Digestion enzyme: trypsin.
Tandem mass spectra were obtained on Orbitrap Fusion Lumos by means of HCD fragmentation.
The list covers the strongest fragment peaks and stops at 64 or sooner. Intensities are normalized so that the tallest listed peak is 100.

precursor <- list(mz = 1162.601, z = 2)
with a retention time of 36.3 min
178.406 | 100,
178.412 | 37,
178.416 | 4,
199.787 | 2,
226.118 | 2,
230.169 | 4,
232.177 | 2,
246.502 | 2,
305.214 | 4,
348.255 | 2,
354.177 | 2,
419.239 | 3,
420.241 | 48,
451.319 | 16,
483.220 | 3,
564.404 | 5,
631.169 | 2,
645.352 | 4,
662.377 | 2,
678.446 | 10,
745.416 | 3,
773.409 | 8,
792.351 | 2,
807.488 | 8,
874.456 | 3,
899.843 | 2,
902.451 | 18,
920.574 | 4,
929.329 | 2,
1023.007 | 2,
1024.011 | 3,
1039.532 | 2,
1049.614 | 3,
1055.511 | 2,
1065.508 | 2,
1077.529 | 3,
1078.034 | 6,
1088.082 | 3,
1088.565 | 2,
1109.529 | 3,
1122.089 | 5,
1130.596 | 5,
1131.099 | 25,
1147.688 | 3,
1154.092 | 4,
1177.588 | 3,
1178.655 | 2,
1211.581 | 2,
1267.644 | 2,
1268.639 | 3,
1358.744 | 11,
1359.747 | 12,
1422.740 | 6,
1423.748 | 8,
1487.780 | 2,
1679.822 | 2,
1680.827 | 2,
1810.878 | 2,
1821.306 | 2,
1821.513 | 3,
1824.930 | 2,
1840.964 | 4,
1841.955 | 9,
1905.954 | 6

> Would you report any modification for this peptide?
Yes. Modification(s): a TMTpro tag on the N-terminus, oxidation on M7 and a TMTpro tag on K14.

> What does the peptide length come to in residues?
Length: 14 residues.

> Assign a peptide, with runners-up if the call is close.
[+304.2071]-DPQQEPM[+15.9949]EEIENLK[+304.2071], probability 99%

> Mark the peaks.
305.214  whole tag
354.177  int(PQQ)
420.241  b1
451.319  y1
483.220  int(PQQE)
564.404  y2
645.352  b3
678.446  y3
745.416  a4
773.409  b4
807.488  y4
874.456  a5
902.451  b5
920.574  y5
1049.614  y6
1130.596  precursor-CH4SO 2+
1154.092  precursor-NH3 2+
1178.655  y7
1211.581  b8-CH4SO
1358.744  y9-CH4SO
1359.747  y9-CH4SO iso1
1422.740  y9
1423.748  y9 iso1
1487.780  y10-CH4SO
1840.964  y13-CH4SO
1841.955  y13-CH4SO iso1

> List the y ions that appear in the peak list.
y1, y2, y3, y4, y5, y6, y7 and y9.